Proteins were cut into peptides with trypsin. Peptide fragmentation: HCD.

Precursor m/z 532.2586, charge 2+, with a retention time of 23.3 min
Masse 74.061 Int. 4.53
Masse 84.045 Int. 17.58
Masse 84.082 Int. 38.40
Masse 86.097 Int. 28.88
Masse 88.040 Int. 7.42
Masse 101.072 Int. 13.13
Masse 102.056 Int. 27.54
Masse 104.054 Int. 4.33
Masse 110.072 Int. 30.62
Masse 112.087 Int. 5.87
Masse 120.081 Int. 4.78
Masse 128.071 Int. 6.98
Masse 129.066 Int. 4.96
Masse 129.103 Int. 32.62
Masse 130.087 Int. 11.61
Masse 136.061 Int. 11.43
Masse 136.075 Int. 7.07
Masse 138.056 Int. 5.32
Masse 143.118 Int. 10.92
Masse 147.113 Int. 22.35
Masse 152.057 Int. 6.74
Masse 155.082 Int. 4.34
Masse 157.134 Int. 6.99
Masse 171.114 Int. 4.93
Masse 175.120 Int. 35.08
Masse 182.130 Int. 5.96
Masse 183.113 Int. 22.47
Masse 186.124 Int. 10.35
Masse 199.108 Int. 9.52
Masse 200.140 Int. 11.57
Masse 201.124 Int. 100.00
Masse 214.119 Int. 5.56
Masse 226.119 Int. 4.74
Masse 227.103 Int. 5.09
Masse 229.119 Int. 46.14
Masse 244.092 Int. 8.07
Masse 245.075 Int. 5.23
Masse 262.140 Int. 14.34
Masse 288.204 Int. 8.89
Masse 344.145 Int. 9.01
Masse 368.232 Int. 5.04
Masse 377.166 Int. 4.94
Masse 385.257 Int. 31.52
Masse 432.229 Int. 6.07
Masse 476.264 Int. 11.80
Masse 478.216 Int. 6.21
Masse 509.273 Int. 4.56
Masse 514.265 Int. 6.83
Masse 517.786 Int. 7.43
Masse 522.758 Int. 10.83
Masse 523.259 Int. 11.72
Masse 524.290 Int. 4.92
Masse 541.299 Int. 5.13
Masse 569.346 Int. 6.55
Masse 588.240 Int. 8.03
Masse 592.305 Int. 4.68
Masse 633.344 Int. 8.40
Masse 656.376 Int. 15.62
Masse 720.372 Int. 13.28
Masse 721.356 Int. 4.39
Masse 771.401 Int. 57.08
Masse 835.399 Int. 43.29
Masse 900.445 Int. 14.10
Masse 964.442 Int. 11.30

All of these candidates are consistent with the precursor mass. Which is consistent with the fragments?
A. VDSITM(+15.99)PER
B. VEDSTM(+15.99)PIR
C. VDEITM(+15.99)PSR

B

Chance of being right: 0.99
Peak assignments: 74.061 is imm. T, 84.045 is imm. E-H2O, 86.097 is imm. L/I, 88.040 is imm. D, 102.056 is imm. E, 104.054 is imm. M, 112.087 is imm. R-NH3, 175.120 is y1, 201.124 is a2, 229.119 is b2, 288.204 is y2, 344.145 is b3, 368.232 is y3-NH3, 385.257 is y3, 523.259 is precursor-H2O++, 569.346 is y5-CH4SO, 633.344 is y5, 656.376 is y6-CH4SO, 720.372 is y6, 771.401 is y7-CH4SO, 835.399 is y7, 900.445 is y8-CH4SO, 964.442 is y8